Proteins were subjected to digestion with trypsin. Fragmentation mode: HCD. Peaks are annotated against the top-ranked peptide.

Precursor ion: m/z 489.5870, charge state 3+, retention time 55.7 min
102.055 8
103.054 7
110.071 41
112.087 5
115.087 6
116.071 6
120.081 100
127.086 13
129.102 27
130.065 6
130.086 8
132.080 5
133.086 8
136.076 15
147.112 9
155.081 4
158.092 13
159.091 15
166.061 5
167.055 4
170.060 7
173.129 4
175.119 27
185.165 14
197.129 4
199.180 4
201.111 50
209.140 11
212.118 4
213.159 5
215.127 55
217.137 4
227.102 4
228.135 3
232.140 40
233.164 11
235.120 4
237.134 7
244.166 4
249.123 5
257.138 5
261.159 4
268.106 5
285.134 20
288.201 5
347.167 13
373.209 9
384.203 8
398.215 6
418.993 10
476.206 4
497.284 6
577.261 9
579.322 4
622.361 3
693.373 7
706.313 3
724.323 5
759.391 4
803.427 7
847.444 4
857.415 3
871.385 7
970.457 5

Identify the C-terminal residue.
R = arginine.

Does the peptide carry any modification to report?
None.

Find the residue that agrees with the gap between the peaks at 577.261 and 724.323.
gap=147.062; residue=phenylalanine (F); residue mass=147.068

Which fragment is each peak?
102.055  imm(E)
110.071  imm(H)
112.087  imm(R-17)
120.081  imm(F)
158.092  y1-17
175.119  y1
185.165  a2
209.140  int(HV-28)
213.159  b2
232.140  y2
233.164  int(LF-28)
237.134  int(HV)
249.123  int(FT)
257.138  int(FH-28)
261.159  int(LF)
285.134  int(FH)
347.167  y3
384.203  int(FHV)
398.215  int(LFH)
476.206  y4
497.284  b4
577.261  y5
706.313  y6-18
724.323  y6
871.385  y7
970.457  y8

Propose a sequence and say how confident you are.
#1 VLFHVFFTEDGR | 99%

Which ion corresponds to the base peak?
It is imm(F) at m/z 120.081: the immonium ion of phenylalanine.